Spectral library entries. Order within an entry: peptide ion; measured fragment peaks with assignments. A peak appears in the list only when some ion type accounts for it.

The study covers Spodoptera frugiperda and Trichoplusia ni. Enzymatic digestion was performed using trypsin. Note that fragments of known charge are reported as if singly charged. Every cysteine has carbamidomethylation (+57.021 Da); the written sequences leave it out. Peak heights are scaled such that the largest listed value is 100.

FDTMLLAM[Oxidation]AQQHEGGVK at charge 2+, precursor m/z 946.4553
mz[233.10]=7 = internal TM
mz[263.10]=31 = b2
mz[346.14]=27 = b3-H2O
mz[346.18]=10 = internal TML
mz[348.12]=11 = internal DTM
mz[360.23]=10 = y4
mz[364.15]=61 = b3
mz[489.27]=13 = y5
mz[495.20]=15 = b4
mz[608.28]=9 = b5
mz[626.33]=15 = y6
mz[754.38]=11 = y7
mz[953.48]=54 = y9
mz[1036.52]=37 = y10-CH4SO
mz[1100.50]=25 = y10
mz[1107.55]=46 = y11-CH4SO
mz[1171.55]=100 = y11
mz[1220.64]=67 = y12-CH4SO
mz[1284.63]=46 = y12
mz[1333.71]=9 = y13-CH4SO
Chance of being right: 99%

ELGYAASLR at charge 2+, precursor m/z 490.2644
mz[136.08]=41 = immonium Y
mz[173.13]=29 = internal SL-CO
mz[175.12]=12 = y1
mz[193.10]=17 = internal GY-CO
mz[201.12]=6 = internal SL
mz[215.14]=45 = a2
mz[221.09]=3 = internal GY
mz[225.12]=23 = b2-H2O
mz[282.14]=2 = b3-H2O
mz[292.13]=3 = internal GYA
mz[343.20]=6 = internal AASL
mz[358.21]=9 = y3-NH3
mz[360.20]=18 = y7-H2O²⁺
mz[375.24]=15 = y3
mz[445.21]=6 = b4-H2O
mz[446.27]=39 = y4
mz[500.28]=2 = y5-NH3
mz[516.25]=2 = b5-H2O
mz[517.31]=83 = y5
mz[680.38]=7 = y6
mz[737.40]=100 = y7
Chance of being right: 99%

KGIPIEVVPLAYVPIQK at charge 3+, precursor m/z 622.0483
mz[129.10]=2 = y1-H2O
mz[136.08]=10 = immonium Y
mz[147.11]=2 = y1
mz[183.15]=26 = internal IP-CO
mz[197.13]=1 = internal VP
mz[211.14]=22 = internal IP
mz[235.11]=2 = internal AY
mz[235.15]=1 = internal YV-CO
mz[257.16]=6 = y2-H2O
mz[258.14]=8 = y2-NH3
mz[263.14]=2 = internal YV
mz[275.17]=8 = y2
mz[282.18]=12 = b3-NH3
mz[299.21]=5 = b3
mz[334.18]=2 = internal AYV
mz[339.20]=10 = internal PIQ
mz[340.19]=6 = internal PIE
mz[388.26]=1 = y3
mz[396.26]=2 = b4
mz[418.77]=2 = b8²⁺
mz[439.25]=7 = internal PIEV
mz[445.24]=8 = internal PLAY
mz[467.29]=5 = b9²⁺
mz[485.31]=100 = y4
mz[509.34]=2 = b5
mz[538.32]=3 = internal PIEVV
mz[544.31]=10 = internal PLAYV
mz[584.38]=17 = y5
mz[638.39]=41 = b6
mz[709.46]=3 = a7
mz[737.46]=82 = b7
mz[747.44]=26 = y6
mz[808.53]=6 = a8
mz[818.48]=58 = y7
mz[836.53]=83 = b8
mz[931.56]=22 = y8
mz[1028.62]=75 = y9
mz[1046.67]=5 = b10
mz[1117.71]=14 = b11
Chance of being right: 99%

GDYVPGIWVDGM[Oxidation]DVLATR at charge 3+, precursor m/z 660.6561
mz[136.08]=100 = immonium Y
mz[155.08]=29 = internal PG
mz[159.09]=17 = immonium W
mz[175.12]=12 = y1
mz[254.15]=4 = internal VPG
mz[258.16]=14 = y2-H2O
mz[268.17]=35 = internal PGI
mz[276.17]=5 = y2
mz[336.12]=67 = b3
mz[347.21]=14 = y3
mz[435.19]=4 = b4
mz[454.25]=13 = internal PGIW
mz[460.29]=31 = y4
mz[553.31]=14 = internal PGIWV
mz[559.35]=15 = y5
mz[668.34]=5 = internal PGIWVD
mz[674.38]=24 = y6
mz[702.35]=6 = b7
mz[764.39]=4 = y14-H2O²⁺
mz[814.44]=28 = y8-CH4SO
mz[878.44]=26 = y8
mz[929.48]=51 = y9-CH4SO
mz[975.45]=5 = y9-H2O
mz[993.47]=78 = y9
mz[1028.54]=33 = y10-CH4SO
mz[1092.54]=39 = y10
mz[1214.62]=28 = y11-CH4SO
mz[1278.61]=31 = y11
mz[1545.78]=25 = y14
Chance of being right: 99%